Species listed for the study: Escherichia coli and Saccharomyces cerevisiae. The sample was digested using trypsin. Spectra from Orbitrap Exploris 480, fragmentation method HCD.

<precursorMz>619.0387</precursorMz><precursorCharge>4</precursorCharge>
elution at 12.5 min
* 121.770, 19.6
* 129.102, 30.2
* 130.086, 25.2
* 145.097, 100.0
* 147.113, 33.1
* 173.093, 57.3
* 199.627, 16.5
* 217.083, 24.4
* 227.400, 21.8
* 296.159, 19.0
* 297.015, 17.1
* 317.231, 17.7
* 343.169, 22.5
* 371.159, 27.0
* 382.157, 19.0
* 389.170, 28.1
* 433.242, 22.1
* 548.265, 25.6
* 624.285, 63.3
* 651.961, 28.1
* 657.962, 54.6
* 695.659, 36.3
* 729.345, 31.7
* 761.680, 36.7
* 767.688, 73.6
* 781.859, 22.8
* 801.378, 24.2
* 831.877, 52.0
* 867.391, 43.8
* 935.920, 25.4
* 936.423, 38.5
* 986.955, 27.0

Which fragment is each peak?
147.113 = y1 +K, 433.242 = y5, 548.265 = y6 +D, 343.169 = y7^2 +H, 831.877 = y16^2, 867.391 = y17^2 +A, 935.920 = y18^2 +H, 624.285 = y18^3, 657.962 = y19^3 +T, 695.659 = y20^3 +L, 767.688 = y22^3 +DT, 801.378 = y23^3 +T, 173.093 = b2 +AT, 389.170 = b4 +DT, 729.345 = b14^2, 129.102 = y1-H2O, 130.086 = y1-NH3, 371.159 = b4-H2O, 145.097 = a2, 217.083 = internal TD, 936.423 = y18^2 M+1

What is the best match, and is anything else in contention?
ATDTLTHATAHAHEHGHHDAGGTK
Est. probability: 0.99
Alternative assignments: none

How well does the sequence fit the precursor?
Using the theoretical m/z of 619.0393, one obtains an error of -0.9 ppm.